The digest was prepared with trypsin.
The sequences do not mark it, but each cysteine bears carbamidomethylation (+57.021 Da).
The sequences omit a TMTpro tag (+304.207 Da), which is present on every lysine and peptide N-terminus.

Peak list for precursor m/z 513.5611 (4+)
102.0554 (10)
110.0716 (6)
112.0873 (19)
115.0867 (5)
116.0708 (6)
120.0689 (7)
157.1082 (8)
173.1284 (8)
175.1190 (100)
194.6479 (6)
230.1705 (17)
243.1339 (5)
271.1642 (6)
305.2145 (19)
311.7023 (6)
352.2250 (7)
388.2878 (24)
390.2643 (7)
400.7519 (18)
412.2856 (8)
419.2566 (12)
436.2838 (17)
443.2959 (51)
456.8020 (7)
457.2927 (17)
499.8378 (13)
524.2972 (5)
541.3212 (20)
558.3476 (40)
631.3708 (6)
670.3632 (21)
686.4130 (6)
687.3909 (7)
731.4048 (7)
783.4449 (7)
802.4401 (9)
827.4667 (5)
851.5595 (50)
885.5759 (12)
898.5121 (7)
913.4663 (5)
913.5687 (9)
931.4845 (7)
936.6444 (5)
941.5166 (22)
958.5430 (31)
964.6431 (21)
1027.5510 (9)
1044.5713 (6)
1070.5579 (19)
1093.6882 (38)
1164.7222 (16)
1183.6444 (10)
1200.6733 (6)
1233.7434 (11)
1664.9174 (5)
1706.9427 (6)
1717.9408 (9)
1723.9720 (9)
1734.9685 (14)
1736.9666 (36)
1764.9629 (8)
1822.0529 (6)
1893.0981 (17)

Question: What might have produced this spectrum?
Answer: NKLEASIENLRR
Match probability: 99%

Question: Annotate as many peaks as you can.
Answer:
y1: 175.12
y4: 558.35
y5: 687.39
y8: 958.54
y10: 1200.67
b1: 419.26
b2: 851.56
b3: 964.64
b4: 1093.69
b5: 1164.72
y1-18: 157.11
y4-17: 541.32
y4-17(2+): 271.16
y5-17: 670.36
y6-17: 783.44
y8-17: 941.52
y9-17: 1070.56
y10-17: 1183.64
b6-18: 1233.74
a3: 936.64
internal-LE: 243.13
imm(E): 102.06
imm(R-17): 112.09
tag ion: 305.21

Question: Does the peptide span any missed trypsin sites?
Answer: 2 altogether: after K2 and R11.

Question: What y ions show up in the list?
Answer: y1, y4, y5, y8 and y10.